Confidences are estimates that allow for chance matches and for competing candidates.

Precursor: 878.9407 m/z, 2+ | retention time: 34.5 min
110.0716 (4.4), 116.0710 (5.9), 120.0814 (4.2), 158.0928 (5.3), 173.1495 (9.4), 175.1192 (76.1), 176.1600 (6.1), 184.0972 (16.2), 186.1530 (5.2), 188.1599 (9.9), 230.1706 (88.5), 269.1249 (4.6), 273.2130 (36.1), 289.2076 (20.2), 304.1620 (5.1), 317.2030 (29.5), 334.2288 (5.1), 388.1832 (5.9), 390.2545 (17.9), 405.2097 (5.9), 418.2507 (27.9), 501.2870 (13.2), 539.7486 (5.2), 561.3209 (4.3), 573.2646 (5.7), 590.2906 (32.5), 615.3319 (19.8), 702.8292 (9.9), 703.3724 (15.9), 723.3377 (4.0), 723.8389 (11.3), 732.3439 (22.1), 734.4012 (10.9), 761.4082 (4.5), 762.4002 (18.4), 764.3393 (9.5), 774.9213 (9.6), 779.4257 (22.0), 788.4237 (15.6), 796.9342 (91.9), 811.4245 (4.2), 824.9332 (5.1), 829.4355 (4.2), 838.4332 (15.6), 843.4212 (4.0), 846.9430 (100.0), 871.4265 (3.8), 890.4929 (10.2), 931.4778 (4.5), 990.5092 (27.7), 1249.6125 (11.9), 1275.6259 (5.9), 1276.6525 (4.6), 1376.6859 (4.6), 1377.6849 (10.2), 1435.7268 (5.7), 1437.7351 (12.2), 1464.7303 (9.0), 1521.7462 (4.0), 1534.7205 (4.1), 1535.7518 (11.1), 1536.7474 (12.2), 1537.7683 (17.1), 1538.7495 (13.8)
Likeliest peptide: [TMT6plex]-STM[Oxidation]NFK[Succinyl]IGGATER (90%)
Modified residues: a TMT 6/10/11-plex tag on the N-terminus, oxidation on M3 and succinylation on K6
Chemical formula: C71[13C]4H122N19[15N]O26S
Monoisotopic mass: 1755.8664 Da
Intensity explained: 52%
Bond coverage: 8 of 12
From protein: Fumarate hydratase, mitochondrial (Fh, P97807)
Protein's organism: Mus musculus
Stretches of unproven order: M3-F5, G8-A10
Labelled peaks:
immonium F: 120.0814
y1-NH3+: 158.0928
y1+: 175.1192
cleaved tag: 230.1706
a1+: 289.2076
y2+: 304.1620
b1+: 317.2030
y3-NH3+: 388.1832
a2+: 390.2545
y3+: 405.2097
b2+: 418.2507
b3-CH4SO+: 501.2870
y6-NH3+: 573.2646
y6+: 590.2906
b4-CH4SO+: 615.3319
y7+: 703.3724
b5-CH4SO+: 762.4002
prec-CH4SO++: 846.9430
y8+: 931.4778
b6-CH4SO+: 990.5092
y12-CH4SO+: 1376.6859

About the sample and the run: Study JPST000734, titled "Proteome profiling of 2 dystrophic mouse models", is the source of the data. Sample organism: Mus musculus. Conditions of this sample: strain: C57BL/6 background; material: tibialis anterior muscle; health: mixed: healthy and Duchenne muscular dystrophy models; time: 80 weeks of age; multiplexed genotypes: wild type, mdx, mdx52 (3 mice each); fraction: IEF fraction 56. Digestion enzyme: trypsin. Fragmentation by HCD; spectra measured on Q Exactive.